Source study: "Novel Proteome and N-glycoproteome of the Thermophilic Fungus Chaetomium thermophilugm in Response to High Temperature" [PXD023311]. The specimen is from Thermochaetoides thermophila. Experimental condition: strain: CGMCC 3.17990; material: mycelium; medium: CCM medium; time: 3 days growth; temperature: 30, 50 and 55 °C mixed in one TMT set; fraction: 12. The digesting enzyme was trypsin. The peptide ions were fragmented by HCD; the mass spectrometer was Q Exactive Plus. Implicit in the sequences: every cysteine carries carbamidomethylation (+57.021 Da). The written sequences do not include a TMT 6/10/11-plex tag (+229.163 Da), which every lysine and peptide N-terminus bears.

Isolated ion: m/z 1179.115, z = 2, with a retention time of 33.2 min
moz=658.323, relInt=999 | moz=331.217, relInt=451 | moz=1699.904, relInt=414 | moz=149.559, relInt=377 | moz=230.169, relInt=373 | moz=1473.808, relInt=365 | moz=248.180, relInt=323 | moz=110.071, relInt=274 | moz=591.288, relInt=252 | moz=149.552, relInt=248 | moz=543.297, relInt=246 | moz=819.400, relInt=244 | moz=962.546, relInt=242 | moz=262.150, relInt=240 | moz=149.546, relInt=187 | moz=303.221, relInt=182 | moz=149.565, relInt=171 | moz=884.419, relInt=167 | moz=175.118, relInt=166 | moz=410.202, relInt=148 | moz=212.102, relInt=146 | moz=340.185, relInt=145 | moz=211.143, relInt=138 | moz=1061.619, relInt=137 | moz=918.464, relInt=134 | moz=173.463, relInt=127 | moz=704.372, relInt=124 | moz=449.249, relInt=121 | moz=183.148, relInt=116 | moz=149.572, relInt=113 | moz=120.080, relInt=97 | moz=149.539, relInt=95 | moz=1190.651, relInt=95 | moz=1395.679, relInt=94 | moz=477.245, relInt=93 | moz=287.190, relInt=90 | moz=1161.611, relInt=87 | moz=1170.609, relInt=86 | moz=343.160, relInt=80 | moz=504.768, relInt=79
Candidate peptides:
  TPDDPEPSVEVPLGLYMIR - fairly high, 90%
PTMs: only the fixed ones
Elemental formula: C103[13C]4H170N23[15N]O33S
Theoretical neutral mass: 2356.2187 Da
Share of listed intensity explained: 52%
Cleavages seen: 8 of 18
Protein match: LSM2-LSM8 complex subunit LSM8 (LSM8, G0SEY1)
Residues whose order the peaks leave open: P2-D3, P5-E6, P7-V9, P12-I18
Marked peaks:
moz=658.323, relInt=999, label=b4 | moz=331.217, relInt=451, label=b1 | moz=1699.904, relInt=414, label=y15 | moz=149.559, relInt=377, label=none | moz=230.169, relInt=373, label=intact tag | moz=1473.808, relInt=365, label=y13 | moz=248.180, relInt=323, label=none | moz=110.071, relInt=274, label=none | moz=591.288, relInt=252, label=none | moz=149.552, relInt=248, label=none | moz=543.297, relInt=246, label=b3 | moz=819.400, relInt=244, label=none | moz=962.546, relInt=242, label=y8 | moz=262.150, relInt=240, label=none | moz=149.546, relInt=187, label=none | moz=303.221, relInt=182, label=a1 | moz=149.565, relInt=171, label=none | moz=884.419, relInt=167, label=b6 | moz=175.118, relInt=166, label=y1 | moz=410.202, relInt=148, label=none | moz=212.102, relInt=146, label=none | moz=340.185, relInt=145, label=none | moz=211.143, relInt=138, label=internal PL | moz=1061.619, relInt=137, label=y9 | moz=918.464, relInt=134, label=none | moz=173.463, relInt=127, label=none | moz=704.372, relInt=124, label=none | moz=449.249, relInt=121, label=none | moz=183.148, relInt=116, label=internal PL-28 | moz=149.572, relInt=113, label=none | moz=120.080, relInt=97, label=none | moz=149.539, relInt=95, label=none | moz=1190.651, relInt=95, label=y10 | moz=1395.679, relInt=94, label=b11 | moz=477.245, relInt=93, label=none | moz=287.190, relInt=90, label=none | moz=1161.611, relInt=87, label=none | moz=1170.609, relInt=86, label=precursor-17(2+) | moz=343.160, relInt=80, label=none | moz=504.768, relInt=79, label=none